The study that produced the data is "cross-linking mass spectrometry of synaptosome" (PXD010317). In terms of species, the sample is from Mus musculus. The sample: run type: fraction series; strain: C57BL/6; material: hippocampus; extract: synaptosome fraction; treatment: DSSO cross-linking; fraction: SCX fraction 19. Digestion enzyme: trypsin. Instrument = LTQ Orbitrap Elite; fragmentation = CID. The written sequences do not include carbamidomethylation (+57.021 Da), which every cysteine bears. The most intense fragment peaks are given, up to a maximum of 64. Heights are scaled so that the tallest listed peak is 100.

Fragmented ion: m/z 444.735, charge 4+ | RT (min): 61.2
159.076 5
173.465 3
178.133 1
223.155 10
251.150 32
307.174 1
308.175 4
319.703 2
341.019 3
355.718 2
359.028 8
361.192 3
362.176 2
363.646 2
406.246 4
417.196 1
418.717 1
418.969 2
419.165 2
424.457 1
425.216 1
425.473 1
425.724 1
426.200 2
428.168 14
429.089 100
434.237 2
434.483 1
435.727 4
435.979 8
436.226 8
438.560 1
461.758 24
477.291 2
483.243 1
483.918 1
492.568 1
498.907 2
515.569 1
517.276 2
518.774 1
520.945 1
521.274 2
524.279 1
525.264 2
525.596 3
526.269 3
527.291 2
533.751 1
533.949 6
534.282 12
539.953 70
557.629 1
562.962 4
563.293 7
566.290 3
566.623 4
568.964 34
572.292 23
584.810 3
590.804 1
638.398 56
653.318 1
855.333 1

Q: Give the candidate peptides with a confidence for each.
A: ASGLHAADQNTATHLIR (0.99)

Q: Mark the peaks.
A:
b2 159.076
y6++ 355.718
b8++ 362.176
y7++ 406.246
b9-H2O++ 417.196
b9++ 426.200
y13+++ 483.243
y9-NH3++ 518.774
y14+++ 520.945
y14+++ iso1 521.274
y9++ 527.291
b11++ 533.751
y15+++ 539.953
y16+++ 568.964
y10++ 584.810

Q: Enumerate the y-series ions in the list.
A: y6, y7, y9, y10, y13, y14, y15 and y16.

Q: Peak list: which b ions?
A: b2, b8, b9 and b11.